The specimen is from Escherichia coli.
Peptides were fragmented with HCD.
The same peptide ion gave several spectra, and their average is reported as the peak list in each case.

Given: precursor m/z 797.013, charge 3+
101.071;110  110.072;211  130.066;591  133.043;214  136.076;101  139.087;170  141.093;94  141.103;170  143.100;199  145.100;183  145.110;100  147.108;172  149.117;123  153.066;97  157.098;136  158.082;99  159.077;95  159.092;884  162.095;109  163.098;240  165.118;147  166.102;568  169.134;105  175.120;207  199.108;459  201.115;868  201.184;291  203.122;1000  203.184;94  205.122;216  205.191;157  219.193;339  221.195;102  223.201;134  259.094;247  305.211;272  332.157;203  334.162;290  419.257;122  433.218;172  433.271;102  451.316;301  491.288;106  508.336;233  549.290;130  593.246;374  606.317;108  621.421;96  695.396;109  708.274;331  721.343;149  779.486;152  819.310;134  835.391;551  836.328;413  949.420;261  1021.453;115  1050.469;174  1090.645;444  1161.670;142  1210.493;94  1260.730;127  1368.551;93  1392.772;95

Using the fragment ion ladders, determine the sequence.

Since the precursor at m/z 797.013 has charge 3+, its neutral mass is 2388.017 Da.

y series, read from the C-terminus, beginning at water plus a proton (19.018):
y1 175.120: +156.102 = R
y ion 433.218: +258.098 = possibly E + E
y ion 593.246: +160.028 = tentatively C + G, order unknown
y ion 708.274: +115.028 = D
y ion 836.328: +128.054 = Q
y ion 949.420: +113.092 = L/I
y ion 1050.469: +101.049 = T
y ion 1210.493: +160.024 = tentatively C + G, order unknown
y ion 1368.551: +158.058 = tentatively A + S, or G + T, order unknown
Between the last y ion and the whole peptide (MH+): 1020.47 = a gap, not read here

Reading from the N-terminal end, the b series starts at a proton (1.007):
b1 491.288: +490.281 = W with the terminal +304.21
b2 606.317: +115.029 = D
b3 721.343: +115.026 = D
b4 835.391: +114.048 = N
b5 1021.453: +186.062 = W

These steps get as far as [iTRAQ8plex]-WDDNW(158.058 Da)(160.024 Da)TLQD(160.028 Da)(258.098 Da)R, leaving the gaps open. L stands for leucine or isoleucine, which have the same mass.

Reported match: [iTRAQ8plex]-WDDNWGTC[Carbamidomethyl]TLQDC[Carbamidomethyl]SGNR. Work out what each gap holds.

158.058 Da is GT, whose residues add up to 158.069.
160.024 Da is C[Carbamidomethyl], whose residues add up to 160.031.
160.028 Da is C[Carbamidomethyl], whose residues add up to 160.031.
258.098 Da is SGN, whose residues add up to 258.096.
The whole peptide comes to 2388.017 Da, against 2388.017 measured.

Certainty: 99%
Annotated peaks: 175.120 y1, 433.218 y4, 593.246 y5, 708.274 y6, 836.328 y7, 949.420 y8, 1050.469 y9, 1210.493 y10, 1368.551 y12, 491.288 b1, 606.317 b2, 721.343 b3, 835.391 b4, 1021.453 b5, 819.310 y7-17, 101.071 immonium Q, 133.043 immonium C(cam), 159.092 immonium W, 305.211 whole tag